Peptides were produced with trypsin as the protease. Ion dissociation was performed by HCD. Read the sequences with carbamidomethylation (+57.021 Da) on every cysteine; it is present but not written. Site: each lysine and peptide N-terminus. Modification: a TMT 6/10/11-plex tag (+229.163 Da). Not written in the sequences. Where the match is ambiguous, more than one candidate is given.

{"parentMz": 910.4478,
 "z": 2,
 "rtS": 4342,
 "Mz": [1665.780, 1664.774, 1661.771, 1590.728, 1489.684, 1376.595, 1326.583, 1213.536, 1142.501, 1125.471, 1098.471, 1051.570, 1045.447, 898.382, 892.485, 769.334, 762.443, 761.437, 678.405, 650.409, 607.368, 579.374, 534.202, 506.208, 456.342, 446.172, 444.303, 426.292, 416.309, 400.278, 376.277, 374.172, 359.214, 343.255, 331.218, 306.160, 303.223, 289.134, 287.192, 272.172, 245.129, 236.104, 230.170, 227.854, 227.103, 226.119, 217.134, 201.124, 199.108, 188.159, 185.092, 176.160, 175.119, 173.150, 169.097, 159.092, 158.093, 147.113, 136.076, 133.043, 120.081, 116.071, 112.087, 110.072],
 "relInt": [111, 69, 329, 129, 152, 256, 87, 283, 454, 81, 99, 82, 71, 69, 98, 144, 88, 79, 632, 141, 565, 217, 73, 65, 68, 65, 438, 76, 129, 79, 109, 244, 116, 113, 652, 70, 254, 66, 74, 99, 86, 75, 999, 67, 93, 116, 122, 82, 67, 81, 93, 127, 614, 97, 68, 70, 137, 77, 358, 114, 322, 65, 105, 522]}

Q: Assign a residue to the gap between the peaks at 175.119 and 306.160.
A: Observed difference: 131.041. Matching residue: methionine (M). Residue mass: 131.040.

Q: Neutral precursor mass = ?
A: Evaluating 2 × (m/z − 1.00728) gives 1818.881 Da.

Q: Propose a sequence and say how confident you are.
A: TLYAPFECTTTMR [0.99]

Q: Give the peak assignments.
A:
175.119 y1+
306.160 y2+
769.334 y6+
898.382 y7+
1045.447 y8+
1142.501 y9+
1213.536 y10+
1376.595 y11+
1489.684 y12+
331.218 b1+
444.303 b2+
607.368 b3+
678.405 b4+
1051.570 b7+
158.093 y1-NH3+
289.134 y2-NH3+
1125.471 y9-NH3+
426.292 b2-H2O+
303.223 a1+
416.309 a2+
579.374 a3+
650.409 a4+
169.097 int. AP
217.134 int. PF-CO
245.129 int. PF
374.172 int. PFE
534.202 int. PFEC
112.087 imm R-NH3
120.081 imm F
133.043 imm C(cam)
136.076 imm Y
230.170 intact tag

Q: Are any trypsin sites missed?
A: The peptide contains none.